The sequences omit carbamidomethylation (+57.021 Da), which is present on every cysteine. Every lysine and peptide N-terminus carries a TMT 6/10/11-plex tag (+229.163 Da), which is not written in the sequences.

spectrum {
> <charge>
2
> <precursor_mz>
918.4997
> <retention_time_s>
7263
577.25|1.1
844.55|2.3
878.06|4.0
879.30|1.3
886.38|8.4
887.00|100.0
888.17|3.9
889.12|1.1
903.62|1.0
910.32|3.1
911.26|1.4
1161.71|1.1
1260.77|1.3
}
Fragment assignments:
577.25	y5
910.32	precursor-NH3^2
Call: EM[Oxidation]SNNLLLVTGPFR (toss-up)
Observed mass: 1834.985 Da

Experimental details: The material is from Paratrimastix pyriformis. The sample: material: cells; tmt channels: differential centrifugation subcellular fractions (LOPIT). Enzymatic digestion was performed using trypsin. Acquired on Orbitrap Fusion with CID. MS2 resolution: low (0.5 m/z tolerance).